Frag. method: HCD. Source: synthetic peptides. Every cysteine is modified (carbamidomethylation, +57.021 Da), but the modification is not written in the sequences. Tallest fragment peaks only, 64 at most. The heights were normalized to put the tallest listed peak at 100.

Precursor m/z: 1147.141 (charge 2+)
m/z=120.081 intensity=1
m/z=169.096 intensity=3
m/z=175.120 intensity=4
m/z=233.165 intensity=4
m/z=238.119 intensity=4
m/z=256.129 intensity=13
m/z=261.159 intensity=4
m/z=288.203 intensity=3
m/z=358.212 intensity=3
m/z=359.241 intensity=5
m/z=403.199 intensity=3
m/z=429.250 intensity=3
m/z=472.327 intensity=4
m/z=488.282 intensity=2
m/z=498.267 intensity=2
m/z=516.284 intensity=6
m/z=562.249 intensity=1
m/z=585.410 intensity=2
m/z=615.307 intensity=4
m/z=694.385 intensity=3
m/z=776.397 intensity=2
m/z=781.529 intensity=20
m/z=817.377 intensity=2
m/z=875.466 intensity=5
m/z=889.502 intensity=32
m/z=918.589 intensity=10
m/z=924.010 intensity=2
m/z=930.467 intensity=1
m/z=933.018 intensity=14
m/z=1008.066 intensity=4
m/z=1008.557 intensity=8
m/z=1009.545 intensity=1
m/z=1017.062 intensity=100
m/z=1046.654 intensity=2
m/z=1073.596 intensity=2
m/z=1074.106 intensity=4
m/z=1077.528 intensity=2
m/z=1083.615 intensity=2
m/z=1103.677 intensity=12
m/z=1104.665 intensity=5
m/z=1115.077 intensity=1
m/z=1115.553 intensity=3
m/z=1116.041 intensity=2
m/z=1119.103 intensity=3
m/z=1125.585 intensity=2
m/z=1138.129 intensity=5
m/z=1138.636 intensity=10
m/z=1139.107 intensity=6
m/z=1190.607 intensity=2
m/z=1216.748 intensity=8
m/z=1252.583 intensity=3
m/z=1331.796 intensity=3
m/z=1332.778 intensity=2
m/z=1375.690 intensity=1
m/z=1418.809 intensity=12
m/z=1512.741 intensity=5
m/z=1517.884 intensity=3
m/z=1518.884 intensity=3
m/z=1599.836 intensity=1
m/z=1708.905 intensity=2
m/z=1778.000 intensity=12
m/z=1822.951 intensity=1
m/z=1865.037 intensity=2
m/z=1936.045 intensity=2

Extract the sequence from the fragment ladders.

Converting the precursor at m/z 1147.141 (2+) to neutral mass gives 2292.267 Da.

Starting from water plus a proton (19.018), the y series reads from the C-terminus:
y1 175.120: +156.102 = R
y2 288.203: +113.083 = L/I
y3 359.241: +71.038 = A
y4 472.327: +113.086 = L/I
y5 585.410: +113.083 = L/I
y7 781.529: +196.119 = perhaps P + V (order unknown)
y8 918.589: +137.060 = H
y9 1046.654: +128.065 = Q
y10 1103.677: +57.023 = G
y11 1216.748: +113.071 = L/I
y13 1418.809: +202.061 = perhaps A + M, or D + S (order unknown)
y14 1517.884: +99.075 = V
y16 1778.000: +260.116 = perhaps L/I + M(+15.99), or P + Y (order unknown)
y17 1865.037: +87.037 = S
From: last y ion; to: whole peptide (MH+); difference: 428.24 = an unread stretch

With a proton (1.007) as the starting point, the b ladder from the N-terminus reads:
b2 261.159: +260.152 = perhaps F + L/I (order unknown)
b3 358.212: +97.053 = P
b4 429.250: +71.038 = A
b5 516.284: +87.034 = S
b7 776.397: +260.113 = perhaps L/I + M(+15.99), or P + Y (order unknown)
b8 875.466: +99.069 = V
b10 1077.528: +202.062 = perhaps A + M, or D + S (order unknown)
b11 1190.607: +113.079 = L/I
b13 1375.690: +185.083 = perhaps A + N, or G + Q (order unknown)
b14 1512.741: +137.051 = H

What the steps support is <gap 260.152>PAS<gap 260.113>V<gap 202.062>LGQH<gap 196.119>LLALR; they leave the rest open. Each L may be isoleucine.

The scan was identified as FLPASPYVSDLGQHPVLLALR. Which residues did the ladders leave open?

FL accounts for the 260.152 gap (calc. 260.152).
PY accounts for the 260.113 gap (calc. 260.116).
SD accounts for the 202.062 gap (calc. 202.059).
PV accounts for the 196.119 gap (calc. 196.121).
Calculated mass 2292.263 Da; observed 2292.267 Da.

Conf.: 0.99
Fragment assignments: 1017.062 = y19^2+ | 889.502 = y16^2+ | 781.529 = y7 | 933.018 = y17^2+ | 256.129 = internal PAS | 1778.000 = y16 | 1418.809 = y13 | 1103.677 = y10 | 918.589 = y8 | 1138.636 = p-NH3^2+ | 1008.557 = y19-NH3^2+ | 1216.748 = y11 | 516.284 = b5 | 359.241 = y3 | 1138.129 = p-H2O^2+ | 875.466 = b8 | 1512.741 = b14 | 1008.066 = y19-H2O^2+ | 1074.106 = y20^2+ iso1 | 233.165 = a2 | 175.120 = y1 | 238.119 = internal PAS-H2O | 261.159 = b2 | 472.327 = y4 | 1331.796 = y12 | 288.203 = y2 | 1518.884 = y14 iso1 | 1517.884 = y14 | 358.212 = b3 | 169.096 = internal PA | 429.250 = b4 | 585.410 = y5 | 1077.528 = b10 | 1046.654 = y9 | 1865.037 = y17 | 1190.607 = b11 | 498.267 = b5-H2O | 924.010 = y17-H2O^2+ | 1073.596 = y20^2+ | 776.397 = b7 | 1936.045 = y18 | 1375.690 = b13 | 120.081 = immonium F | 562.249 = internal PYVSD